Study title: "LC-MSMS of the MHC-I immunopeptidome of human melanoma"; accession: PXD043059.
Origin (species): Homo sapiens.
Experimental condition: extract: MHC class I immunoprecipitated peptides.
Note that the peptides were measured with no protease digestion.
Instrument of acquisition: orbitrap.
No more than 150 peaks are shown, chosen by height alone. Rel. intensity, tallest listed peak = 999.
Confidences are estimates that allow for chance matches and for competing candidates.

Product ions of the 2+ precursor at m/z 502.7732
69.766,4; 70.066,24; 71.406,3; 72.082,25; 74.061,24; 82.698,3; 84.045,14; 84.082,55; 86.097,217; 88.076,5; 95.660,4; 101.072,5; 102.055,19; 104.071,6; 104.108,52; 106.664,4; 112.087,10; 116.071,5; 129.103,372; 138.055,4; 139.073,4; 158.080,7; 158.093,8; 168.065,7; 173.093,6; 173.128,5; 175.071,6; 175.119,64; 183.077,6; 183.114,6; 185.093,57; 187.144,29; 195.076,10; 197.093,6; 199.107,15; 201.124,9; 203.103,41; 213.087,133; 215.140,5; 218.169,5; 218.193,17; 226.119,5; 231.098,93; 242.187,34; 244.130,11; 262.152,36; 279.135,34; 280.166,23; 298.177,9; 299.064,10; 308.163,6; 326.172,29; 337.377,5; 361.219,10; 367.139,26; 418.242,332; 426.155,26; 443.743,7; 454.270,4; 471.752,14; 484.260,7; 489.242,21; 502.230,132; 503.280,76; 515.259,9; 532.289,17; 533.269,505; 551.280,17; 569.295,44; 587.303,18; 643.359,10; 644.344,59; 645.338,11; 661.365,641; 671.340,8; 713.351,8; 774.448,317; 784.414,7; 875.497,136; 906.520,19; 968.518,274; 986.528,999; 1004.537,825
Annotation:
175.119 y1 +R
262.152 y2 +S
361.219 y3 +V
418.242 y4 +G
533.269 y5 +D
661.365 y6 +K
774.448 y7 +I
875.497 y8 +T
231.098 b2 +ET
587.303 b5 +IKD
158.093 y1-17
515.259 y5-18
643.359 y6-18
644.344 y6-17
213.087 b2-18
326.172 b3-18
454.270 b4-18
569.295 b5-18
102.055 a1
203.103 a2
1004.537 p
187.144 int. TI-28
215.140 int. TI
242.187 int. IK
244.130 int. KD
72.082 Imm-V
74.061 Imm-T
84.045 Imm-E-18
84.082 Imm-K-17
86.097 Imm-L/I
112.087 Imm-R-17
Candidates:
1. ETIKDGVSR [99%]
Chemical formula: C41H73N13O16
Theoretical neutral mass: 1003.5298 Da
Mass error: +2.0 ppm
Intensity explained: 61%
Protein's organism: Homo sapiens
Residues whose order the peaks leave open: none